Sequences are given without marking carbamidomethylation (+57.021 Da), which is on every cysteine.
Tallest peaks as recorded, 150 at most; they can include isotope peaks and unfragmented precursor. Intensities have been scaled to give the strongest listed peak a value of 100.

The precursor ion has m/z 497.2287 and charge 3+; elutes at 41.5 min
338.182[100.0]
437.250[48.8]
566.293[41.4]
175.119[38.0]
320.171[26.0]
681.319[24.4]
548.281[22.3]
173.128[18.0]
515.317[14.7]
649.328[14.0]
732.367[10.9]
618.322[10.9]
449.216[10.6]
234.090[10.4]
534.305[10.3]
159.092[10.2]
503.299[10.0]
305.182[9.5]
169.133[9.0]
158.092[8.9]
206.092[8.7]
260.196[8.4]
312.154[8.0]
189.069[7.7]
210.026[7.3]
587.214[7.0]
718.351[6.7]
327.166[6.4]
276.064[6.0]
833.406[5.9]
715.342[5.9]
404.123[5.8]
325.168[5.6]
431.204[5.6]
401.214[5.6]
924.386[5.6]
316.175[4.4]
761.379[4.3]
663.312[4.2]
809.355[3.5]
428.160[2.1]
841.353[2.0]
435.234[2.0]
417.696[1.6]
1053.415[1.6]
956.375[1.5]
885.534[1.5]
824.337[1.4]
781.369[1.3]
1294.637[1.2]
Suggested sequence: SLHPVDCDEVYR
Assignment confidence: very strong, 98%
Formula: C63H96N18O22S
Monoisotopic mass: 1488.6667 Da
Mass error: -1.6 ppm
Cleavages seen: 8 of 11
Termini: one end was not made by the enzyme
Order taken from the database: S1-H3, V10-Y11
Interpreted peaks:
- y1-NH3, 158.092
- a2, 173.128
- y1, 175.119
- internal DC, 276.064
- internal PVD, 312.154
- b3-H2O, 320.171
- b6++, 325.168
- b3, 338.182
- b4, 435.234
- y3, 437.250
- internal HPVD, 449.216
- b5, 534.305
- y4-H2O, 548.281
- y4, 566.293
- internal PVDCD, 587.214
- b6, 649.328
- y5-H2O, 663.312
- y5, 681.319
- a7, 781.369
- b7, 809.355
- y6, 841.353
- b8, 924.386
- y7, 956.375

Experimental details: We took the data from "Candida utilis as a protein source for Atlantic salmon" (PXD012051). Sample source (organism): Salmo salar. Sample conditions: material: blood plasma. Protease: trypsin. The mass spectrometer used for acquisition was Q Exactive.